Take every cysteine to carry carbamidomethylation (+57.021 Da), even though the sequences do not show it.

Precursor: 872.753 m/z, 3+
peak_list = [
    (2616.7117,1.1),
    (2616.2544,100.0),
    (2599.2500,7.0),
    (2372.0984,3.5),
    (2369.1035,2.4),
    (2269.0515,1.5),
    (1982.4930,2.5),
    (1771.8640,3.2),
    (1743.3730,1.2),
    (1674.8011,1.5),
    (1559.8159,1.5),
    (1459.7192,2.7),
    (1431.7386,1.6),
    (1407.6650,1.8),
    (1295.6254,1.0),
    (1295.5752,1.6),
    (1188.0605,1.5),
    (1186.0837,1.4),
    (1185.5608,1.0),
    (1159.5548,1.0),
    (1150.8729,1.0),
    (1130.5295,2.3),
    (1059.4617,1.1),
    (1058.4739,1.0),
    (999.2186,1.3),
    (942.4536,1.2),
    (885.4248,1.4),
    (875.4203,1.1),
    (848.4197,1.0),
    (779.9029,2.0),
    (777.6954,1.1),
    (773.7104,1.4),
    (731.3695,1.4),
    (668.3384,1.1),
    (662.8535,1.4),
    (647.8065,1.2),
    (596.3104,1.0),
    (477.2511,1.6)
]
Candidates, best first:
- VFTFTHNPHQLHVFETCYNPK, high, 90%
Theoretical neutral mass: 2615.2380 Da
Matched intensity: 73%
Cleavages seen: 9 of 20
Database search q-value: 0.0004
Source protein: WD repeat domain phosphoinositide-interacting protein 3 (WDR45B, Q5MNZ6)
Observed mass: 2615.237 Da
Marked peaks: p (2616.2544) | b12 (1459.7192) | b13²⁺ (779.9029) | y11 (1407.6650) | a12 (1431.7386) | b4-H2O (477.2511) | y18 (2269.0515) | y14²⁺ (885.4248) | y15²⁺ (942.4536) | y10²⁺ (647.8065) | y19²⁺ (1185.5608) | y8 (1058.4739) | b5 (596.3104)

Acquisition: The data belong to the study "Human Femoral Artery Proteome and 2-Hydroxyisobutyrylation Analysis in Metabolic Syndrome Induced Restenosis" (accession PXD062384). Taxonomy: Homo sapiens. Enzymatic digestion was performed using trypsin. Acquisition instrument: timsTOF Pro. Fragment m/z values are singly charged equivalents where a charge could be assigned, and as recorded otherwise.